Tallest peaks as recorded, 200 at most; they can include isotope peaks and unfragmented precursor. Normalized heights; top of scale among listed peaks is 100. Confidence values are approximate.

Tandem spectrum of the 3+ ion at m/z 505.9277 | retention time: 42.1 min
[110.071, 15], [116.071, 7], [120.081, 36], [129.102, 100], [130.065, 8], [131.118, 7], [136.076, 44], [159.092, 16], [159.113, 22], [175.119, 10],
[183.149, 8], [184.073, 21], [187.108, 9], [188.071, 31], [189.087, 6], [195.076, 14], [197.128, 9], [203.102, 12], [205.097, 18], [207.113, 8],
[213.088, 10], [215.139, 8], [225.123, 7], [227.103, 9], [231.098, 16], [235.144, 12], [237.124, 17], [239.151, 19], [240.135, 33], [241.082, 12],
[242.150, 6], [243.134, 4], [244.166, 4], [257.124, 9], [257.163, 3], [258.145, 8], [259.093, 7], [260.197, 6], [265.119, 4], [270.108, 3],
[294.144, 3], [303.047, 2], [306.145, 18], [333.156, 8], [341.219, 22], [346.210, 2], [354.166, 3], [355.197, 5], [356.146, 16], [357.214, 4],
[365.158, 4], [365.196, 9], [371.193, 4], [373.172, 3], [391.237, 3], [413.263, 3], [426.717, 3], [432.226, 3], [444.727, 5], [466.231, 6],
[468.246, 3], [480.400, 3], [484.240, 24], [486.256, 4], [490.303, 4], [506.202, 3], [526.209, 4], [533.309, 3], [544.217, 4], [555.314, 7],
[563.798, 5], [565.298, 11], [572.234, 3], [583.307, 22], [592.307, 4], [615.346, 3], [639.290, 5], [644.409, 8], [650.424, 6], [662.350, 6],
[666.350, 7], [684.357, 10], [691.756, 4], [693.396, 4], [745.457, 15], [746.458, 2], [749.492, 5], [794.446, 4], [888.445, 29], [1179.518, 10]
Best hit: EEIQKPEEKVTW (prob. 90%)
Calculated mass: 1514.7617 Da
Intensity explained: 15%
Backbone bonds with an ion: 6 of 11
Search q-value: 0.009
From protein: Splicing factor 3A subunit 1 (SF3A1, Q15459)
Taxon: Homo sapiens
Peaks accounted for: {"205.097": "y1+", "306.145": "y2+", "533.309": "y4+", "662.350": "y5+", "888.445": "y7+", "444.727": "y7++", "259.093": "b2+", "563.798": "y9-H2O++", "241.082": "b2-H2O+", "354.166": "b3-H2O+", "231.098": "a2+", "159.092": "imm. W"}

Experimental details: Taxonomy: Homo sapiens. Recorded for this sample: material: lung tumor tissue; clinical group: non-small cell lung carcinoma; extract: MHC class I immunoprecipitation (W6/32), eluted peptides. Take into account that no protease digestion was applied to these peptides. The instrument used was orbitrap.